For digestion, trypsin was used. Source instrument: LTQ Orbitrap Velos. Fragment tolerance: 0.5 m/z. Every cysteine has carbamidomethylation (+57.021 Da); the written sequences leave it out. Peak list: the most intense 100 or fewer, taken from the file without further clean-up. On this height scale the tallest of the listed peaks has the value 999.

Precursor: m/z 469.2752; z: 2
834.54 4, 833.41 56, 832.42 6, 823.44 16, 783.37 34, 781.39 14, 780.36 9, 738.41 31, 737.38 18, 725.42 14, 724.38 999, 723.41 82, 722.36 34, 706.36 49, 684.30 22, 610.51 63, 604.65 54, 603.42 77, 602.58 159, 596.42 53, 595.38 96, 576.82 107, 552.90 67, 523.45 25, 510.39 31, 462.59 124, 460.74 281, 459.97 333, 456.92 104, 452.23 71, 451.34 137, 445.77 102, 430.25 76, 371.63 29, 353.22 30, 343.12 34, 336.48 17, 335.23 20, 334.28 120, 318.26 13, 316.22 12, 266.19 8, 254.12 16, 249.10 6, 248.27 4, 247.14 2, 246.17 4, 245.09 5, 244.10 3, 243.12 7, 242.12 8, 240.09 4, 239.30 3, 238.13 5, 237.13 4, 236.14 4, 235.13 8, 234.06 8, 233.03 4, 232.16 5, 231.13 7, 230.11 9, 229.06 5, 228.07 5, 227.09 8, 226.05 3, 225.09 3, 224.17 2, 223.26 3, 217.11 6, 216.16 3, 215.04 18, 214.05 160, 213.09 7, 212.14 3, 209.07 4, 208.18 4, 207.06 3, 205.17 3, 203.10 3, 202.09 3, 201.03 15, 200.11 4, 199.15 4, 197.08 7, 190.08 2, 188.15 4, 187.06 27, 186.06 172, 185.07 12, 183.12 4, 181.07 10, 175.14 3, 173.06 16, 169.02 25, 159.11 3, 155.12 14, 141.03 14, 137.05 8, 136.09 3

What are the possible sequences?
NVEEIVVK(+8.01)
Assignment confidence: 99%

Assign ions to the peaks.
186.06 [a2]; 214.05 [b2]; 343.12 [b3]; 353.22 [y3]; 459.97 [p-H2O²⁺]; 595.38 [y5]; 684.30 [b6]; 706.36 [y6-H2O]; 724.38 [y6]; 725.42 [y6 M+1]; 783.37 [b7]

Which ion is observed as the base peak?
Peak at m/z 724.38, assigned y6: the last 6 residues (EEIVVK), charge 1+.